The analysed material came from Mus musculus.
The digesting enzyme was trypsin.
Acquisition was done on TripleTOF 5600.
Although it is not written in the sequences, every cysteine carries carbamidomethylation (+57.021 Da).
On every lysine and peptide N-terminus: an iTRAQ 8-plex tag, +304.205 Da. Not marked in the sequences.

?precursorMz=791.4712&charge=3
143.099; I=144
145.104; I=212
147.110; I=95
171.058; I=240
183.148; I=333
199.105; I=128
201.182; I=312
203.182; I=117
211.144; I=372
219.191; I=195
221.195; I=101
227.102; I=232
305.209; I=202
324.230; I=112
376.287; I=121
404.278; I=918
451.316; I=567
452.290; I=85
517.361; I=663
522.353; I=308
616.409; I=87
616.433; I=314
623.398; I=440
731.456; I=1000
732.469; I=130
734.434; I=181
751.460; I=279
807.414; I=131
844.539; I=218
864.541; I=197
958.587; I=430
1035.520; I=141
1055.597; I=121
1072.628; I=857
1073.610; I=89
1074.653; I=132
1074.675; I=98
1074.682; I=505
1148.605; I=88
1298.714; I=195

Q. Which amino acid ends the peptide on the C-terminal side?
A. Lysine [K].

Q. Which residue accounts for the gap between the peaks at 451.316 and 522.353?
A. That is a gap of 71.037, so it matches alanine (A) (residue mass 71.037).

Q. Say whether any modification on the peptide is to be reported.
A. The answer is no.

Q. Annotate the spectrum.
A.
y1: 451.316
y2: 522.353
y3: 623.398
y4: 751.460
y5: 864.541
y7: 1074.682
b1: 404.278
b2: 517.361
b3: 616.433
b4: 731.456
b5: 844.539
b6: 958.587
b7: 1072.628
b9: 1298.714
y4-17: 734.434
b7-17: 1055.597
a1: 376.287
internal PL-28: 183.148
internal PE-28: 199.105
internal PL: 211.144
internal PE: 227.102
intact tag: 305.209

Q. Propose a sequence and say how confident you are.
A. VLVDINNPEPLIQTAK [99%]

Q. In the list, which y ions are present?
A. y1, y2, y3, y4, y5 and y7.

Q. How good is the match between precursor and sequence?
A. The calculated value is m/z 791.4718, and the resulting error is -0.8 ppm.

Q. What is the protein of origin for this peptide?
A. T-complex protein 1 subunit epsilon (Cct5, P80316), residues 155 to 170.